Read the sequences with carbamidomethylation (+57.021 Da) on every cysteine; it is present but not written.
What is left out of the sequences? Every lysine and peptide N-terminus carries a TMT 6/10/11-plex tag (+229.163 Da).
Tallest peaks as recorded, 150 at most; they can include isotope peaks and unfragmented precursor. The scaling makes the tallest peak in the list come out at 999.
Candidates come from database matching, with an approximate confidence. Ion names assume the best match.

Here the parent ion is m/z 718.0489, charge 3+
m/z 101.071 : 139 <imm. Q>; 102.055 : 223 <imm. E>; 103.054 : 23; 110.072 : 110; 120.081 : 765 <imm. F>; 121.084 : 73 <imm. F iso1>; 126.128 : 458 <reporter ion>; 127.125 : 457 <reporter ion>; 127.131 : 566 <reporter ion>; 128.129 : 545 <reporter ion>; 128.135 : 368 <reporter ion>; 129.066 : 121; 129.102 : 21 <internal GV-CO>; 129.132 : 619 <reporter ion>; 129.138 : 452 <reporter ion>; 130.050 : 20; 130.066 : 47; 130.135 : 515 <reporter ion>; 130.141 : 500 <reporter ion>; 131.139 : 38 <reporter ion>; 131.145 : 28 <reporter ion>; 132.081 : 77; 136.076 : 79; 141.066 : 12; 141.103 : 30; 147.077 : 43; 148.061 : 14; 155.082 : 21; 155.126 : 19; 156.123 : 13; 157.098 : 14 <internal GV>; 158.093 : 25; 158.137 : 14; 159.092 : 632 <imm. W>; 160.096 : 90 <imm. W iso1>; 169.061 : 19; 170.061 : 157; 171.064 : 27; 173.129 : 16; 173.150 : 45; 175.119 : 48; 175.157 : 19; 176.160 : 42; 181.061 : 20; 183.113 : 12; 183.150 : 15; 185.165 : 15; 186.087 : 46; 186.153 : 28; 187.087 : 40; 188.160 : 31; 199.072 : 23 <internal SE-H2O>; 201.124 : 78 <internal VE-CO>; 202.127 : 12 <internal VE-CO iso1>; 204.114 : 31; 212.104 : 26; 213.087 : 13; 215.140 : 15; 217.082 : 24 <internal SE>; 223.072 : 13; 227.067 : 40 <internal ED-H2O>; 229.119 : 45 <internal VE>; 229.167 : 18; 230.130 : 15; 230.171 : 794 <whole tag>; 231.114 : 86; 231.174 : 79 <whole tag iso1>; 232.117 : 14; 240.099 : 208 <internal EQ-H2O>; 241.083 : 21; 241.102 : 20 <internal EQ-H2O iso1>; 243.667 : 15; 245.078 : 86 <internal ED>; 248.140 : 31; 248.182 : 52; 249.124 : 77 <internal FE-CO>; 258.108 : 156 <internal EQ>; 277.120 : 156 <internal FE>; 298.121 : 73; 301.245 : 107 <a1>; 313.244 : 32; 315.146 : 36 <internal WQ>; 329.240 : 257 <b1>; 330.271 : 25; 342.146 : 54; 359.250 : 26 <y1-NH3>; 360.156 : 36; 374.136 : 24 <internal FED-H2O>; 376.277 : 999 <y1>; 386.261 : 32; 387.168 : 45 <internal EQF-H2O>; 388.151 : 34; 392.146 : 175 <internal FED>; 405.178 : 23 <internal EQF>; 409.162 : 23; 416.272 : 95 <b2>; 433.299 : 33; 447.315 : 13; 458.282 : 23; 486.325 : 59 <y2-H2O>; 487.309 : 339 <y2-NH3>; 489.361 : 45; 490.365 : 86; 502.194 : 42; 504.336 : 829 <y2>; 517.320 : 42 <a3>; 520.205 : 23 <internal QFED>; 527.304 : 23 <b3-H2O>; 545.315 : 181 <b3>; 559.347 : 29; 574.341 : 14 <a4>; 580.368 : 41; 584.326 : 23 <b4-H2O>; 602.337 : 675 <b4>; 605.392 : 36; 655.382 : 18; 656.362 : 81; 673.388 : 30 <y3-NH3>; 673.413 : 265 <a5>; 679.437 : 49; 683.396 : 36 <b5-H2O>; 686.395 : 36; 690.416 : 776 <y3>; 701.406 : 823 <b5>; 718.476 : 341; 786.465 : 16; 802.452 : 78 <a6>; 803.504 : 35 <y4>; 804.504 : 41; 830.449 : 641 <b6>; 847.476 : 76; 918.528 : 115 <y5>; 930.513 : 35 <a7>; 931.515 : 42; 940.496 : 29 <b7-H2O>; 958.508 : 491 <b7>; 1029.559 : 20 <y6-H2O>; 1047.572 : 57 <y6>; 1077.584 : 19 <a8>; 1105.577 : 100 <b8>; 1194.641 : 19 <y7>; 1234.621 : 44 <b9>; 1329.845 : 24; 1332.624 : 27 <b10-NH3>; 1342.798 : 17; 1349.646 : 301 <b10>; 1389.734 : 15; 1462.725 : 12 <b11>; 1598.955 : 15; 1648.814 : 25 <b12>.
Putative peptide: VSEGVEQFEDIWQK 99%
Mods: only the fixed ones
Theoretical neutral mass: 2151.1254 Da
Error: -0.2 ppm
Explained intensity: 84%
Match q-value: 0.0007
Protein: CCR4-NOT transcription complex subunit 3 (CNOT3, O75175)
Observed mass: 2151.125 Da

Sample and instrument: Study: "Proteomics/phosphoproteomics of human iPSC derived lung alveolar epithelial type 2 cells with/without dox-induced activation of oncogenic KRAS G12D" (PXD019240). Organism(s): Homo sapiens. The sample: strain: iPSC line with NKX2-1 GFP and SFTPC tdTomato reporters; material: iPSC-derived alveolar epithelial type 2 cells; genotype: doxycycline-inducible KRAS G12D in AAVS1; extract: whole proteome; tmt mix: doxycycline vs vehicle. Enzyme used for proteolysis: trypsin. Acquisition instrument: Q Exactive HF-X. Fragment peaks have been charge-reduced to 1+ wherever their charge could be determined.